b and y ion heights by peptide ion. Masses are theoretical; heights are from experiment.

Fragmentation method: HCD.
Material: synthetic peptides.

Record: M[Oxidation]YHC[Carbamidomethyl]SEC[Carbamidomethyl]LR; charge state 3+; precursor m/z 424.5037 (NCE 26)
{144.605, 0.01} (y2++)
{175.119, 0.19} (y1)
{224.586, 0.01} (b3++)
{224.620, 0.06} (y3++)
{288.203, 0.32} (y2)
{289.142, 0.01} (y4++)
{304.601, 0.01} (b4++)
{311.106, 0.02} (b2)
{332.658, 0.01} (y5++)
{348.117, 0.01} (b5++)
{412.673, 0.08} (y6++)
{448.165, 0.06} (b3)
{448.234, 1.00} (y3)
{481.203, 0.15} (y7++)
{562.734, 0.15} (y8++)
{577.276, 0.38} (y4)
{608.196, 0.01} (b4)
{664.308, 0.20} (y5)
{695.228, 0.03} (b5)
{824.339, 0.12} (y6)

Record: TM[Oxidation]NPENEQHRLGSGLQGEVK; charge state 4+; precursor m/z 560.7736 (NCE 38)
{147.113, 1.00} (y1)
{246.181, 0.83} (y2)
{249.090, 0.06} (b2)
{363.133, 0.10} (b3)
{432.245, 0.46} (y4)
{560.304, 0.31} (y5)
{572.328, 0.07} (y11++)
{626.654, 0.43} (y17+++)
{640.857, 0.24} (y12++)
{704.886, 0.14} (y13++)
{769.408, 0.17} (y14++)
{826.429, 0.24} (y15++)
{890.950, 0.21} (y16++)
{939.477, 0.16} (y17++)

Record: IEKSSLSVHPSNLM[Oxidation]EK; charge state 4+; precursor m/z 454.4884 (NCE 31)
{147.113, 0.80} (y1)
{243.134, 0.21} (b2)
{276.155, 0.37} (y2)
{369.179, 0.32} (y6++)
{417.705, 0.85} (y7++)
{423.191, 0.14} (y3)
{482.242, 0.08} (y13+++)
{486.234, 0.39} (y8++)
{491.272, 0.07} (b9++)
{513.933, 0.05} (b14+++)
{524.940, 0.22} (y14+++)
{536.275, 1.00} (y4)
{545.293, 0.13} (b5)
{567.954, 0.33} (y15+++)
{579.285, 0.61} (y10++)
{583.314, 0.08} (b11++)
{635.827, 0.15} (y11++)
{640.336, 0.19} (b12++)
{650.318, 0.13} (y5)
{679.343, 0.20} (y12++)
{722.859, 0.70} (y13++)
{737.350, 0.30} (y6)
{770.395, 0.32} (b14++)
{834.403, 0.80} (y7)
{971.461, 0.09} (y8)

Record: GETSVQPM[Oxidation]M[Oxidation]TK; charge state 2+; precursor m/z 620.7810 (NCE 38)
{147.113, 0.17} (y1)
{187.071, 0.83} (b2)
{248.160, 0.07} (y2)
{288.119, 0.21} (b3)
{395.196, 0.14} (y3)
{542.231, 0.11} (y4)
{602.278, 0.13} (b6)
{639.284, 1.00} (y5)
{767.343, 0.09} (y6)
{866.411, 0.08} (y7)

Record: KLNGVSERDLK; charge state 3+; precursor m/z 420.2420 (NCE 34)
{147.113, 0.78} (y1)
{242.186, 0.21} (b2)
{260.197, 0.94} (y2)
{266.166, 0.01} (y4++)
{356.229, 0.07} (b3)
{374.203, 0.06} (y6++)
{375.224, 0.03} (y3)
{413.251, 0.09} (b4)
{423.738, 0.04} (y7++)
{442.751, 0.02} (b8++)
{452.248, 0.15} (y8++)
{500.265, 0.59} (b9++)
{509.270, 0.28} (y9++)
{512.319, 0.02} (b5)
{531.325, 0.11} (y4)
{556.807, 0.06} (b10++)
{565.812, 0.24} (y10++)
{660.367, 0.12} (y5)
{728.394, 0.02} (b7)
{747.400, 1.00} (y6)
{846.468, 0.13} (y7)
{903.489, 0.43} (y8)
{999.522, 0.02} (b9)
{1017.532, 0.19} (y9)

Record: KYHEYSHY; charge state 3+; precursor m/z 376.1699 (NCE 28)
{182.081, 0.56} (y1)
{319.140, 0.31} (y2)
{406.172, 0.55} (y3)
{418.172, 0.45} (y6++)
{429.224, 0.24} (b3)
{499.704, 1.00} (y7++)
{569.235, 0.22} (y4)
{698.278, 0.46} (y5)

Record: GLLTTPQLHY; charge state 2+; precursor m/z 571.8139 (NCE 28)
{171.113, 0.30} (b2)
{182.081, 0.03} (y1)
{284.197, 0.25} (b3)
{319.140, 0.17} (y2)
{329.171, 0.05} (y5++)
{379.695, 0.07} (y6++)
{385.245, 0.14} (b4)
{430.219, 0.01} (y7++)
{432.224, 0.07} (y3)
{486.292, 0.05} (b5)
{486.761, 0.08} (y8++)
{560.283, 0.04} (y4)
{657.336, 0.96} (y5)
{758.383, 0.55} (y6)
{859.431, 1.00} (y7)
{972.515, 0.32} (y8)

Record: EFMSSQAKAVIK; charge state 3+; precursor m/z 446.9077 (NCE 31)
{147.113, 0.27} (y1)
{260.197, 0.12} (y2)
{277.118, 0.03} (b2)
{315.221, 0.01} (y6++)
{359.265, 0.03} (y3)
{379.250, 0.06} (y7++)
{422.766, 0.31} (y8++)
{430.302, 0.09} (y4)
{466.282, 1.00} (y9++)
{531.802, 0.40} (y10++)
{558.397, 0.09} (y5)
{605.337, 0.02} (y11++)
{629.434, 0.22} (y6)
{757.493, 0.08} (y7)
{844.525, 0.08} (y8)
{931.557, 0.09} (y9)

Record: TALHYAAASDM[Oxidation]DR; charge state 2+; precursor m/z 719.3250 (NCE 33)
{173.092, 0.29} (b2)
{175.119, 0.38} (y1)
{286.176, 0.07} (b3)
{290.146, 0.04} (y2)
{423.235, 0.86} (b4)
{437.181, 0.25} (y3)
{552.208, 0.05} (y4)
{576.741, 0.89} (y10++)
{586.298, 0.45} (b5)
{633.283, 0.18} (y11++)
{639.240, 0.15} (y5)
{657.336, 0.25} (b6)
{668.801, 0.05} (y12++)
{710.277, 0.27} (y6)
{728.373, 0.13} (b7)
{781.315, 0.45} (y7)
{799.410, 0.07} (b8)
{852.352, 1.00} (y8)
{886.442, 0.02} (b9)
{1001.469, 0.05} (b10)
{1015.415, 0.99} (y9)
{1152.474, 0.15} (y10)
{1265.558, 0.02} (y11)

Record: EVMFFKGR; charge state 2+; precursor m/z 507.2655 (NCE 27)
{175.119, 0.03} (y1)
{229.118, 0.52} (b2)
{232.140, 0.18} (y2)
{254.156, 0.01} (y4++)
{327.690, 0.20} (y5++)
{360.159, 0.15} (b3)
{360.235, 0.24} (y3)
{393.210, 1.00} (y6++)
{442.744, 0.24} (y7++)
{654.372, 0.60} (y5)
{785.413, 0.69} (y6)
{839.412, 0.01} (b7)
{884.481, 0.01} (y7)